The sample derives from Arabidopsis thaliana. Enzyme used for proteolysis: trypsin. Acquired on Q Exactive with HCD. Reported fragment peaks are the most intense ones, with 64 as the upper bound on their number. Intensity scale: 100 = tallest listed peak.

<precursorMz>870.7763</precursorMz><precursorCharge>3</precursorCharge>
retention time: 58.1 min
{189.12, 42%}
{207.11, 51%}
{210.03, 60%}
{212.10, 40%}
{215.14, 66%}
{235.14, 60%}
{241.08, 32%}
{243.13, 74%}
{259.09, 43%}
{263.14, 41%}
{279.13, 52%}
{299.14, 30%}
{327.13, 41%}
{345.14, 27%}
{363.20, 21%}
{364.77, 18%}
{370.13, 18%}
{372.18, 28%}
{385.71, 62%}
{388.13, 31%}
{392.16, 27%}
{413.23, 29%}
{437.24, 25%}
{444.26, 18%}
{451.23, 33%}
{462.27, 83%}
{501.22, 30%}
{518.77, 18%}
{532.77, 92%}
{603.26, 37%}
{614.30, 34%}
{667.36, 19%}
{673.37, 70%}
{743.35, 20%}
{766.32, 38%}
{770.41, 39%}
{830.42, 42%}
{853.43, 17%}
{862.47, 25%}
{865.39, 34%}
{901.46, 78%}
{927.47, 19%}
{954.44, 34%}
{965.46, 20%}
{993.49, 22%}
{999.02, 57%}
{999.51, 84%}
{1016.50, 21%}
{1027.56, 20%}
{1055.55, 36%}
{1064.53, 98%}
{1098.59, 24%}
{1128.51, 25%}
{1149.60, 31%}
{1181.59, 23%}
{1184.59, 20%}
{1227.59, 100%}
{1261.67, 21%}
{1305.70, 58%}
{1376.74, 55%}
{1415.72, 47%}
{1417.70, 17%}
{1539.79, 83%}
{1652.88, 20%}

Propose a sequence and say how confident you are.
- IEEELGSEAIYAGVNFRKPVEPY, firm, 99%

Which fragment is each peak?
{"y2": 279.13, "y9": 1149.60, "y11": 1305.70, "y12": 1376.74, "y13": 1539.79, "y13++": 770.41, "y14": 1652.88, "y15++": 862.47, "y18++": 999.02, "y19++": 1055.55, "y21++": 1184.59, "b2": 243.13, "b3": 372.18, "b4": 501.22, "b5": 614.30, "a2": 215.14, "int(GSEA)": 345.14, "int(EEE-H2O)": 370.13, "int(EEE)": 388.13}

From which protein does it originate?
Bifunctional enolase 2/transcriptional activator (ENO2, P25696), residues 422 to 444 (not unique: other genes encoding it, 2).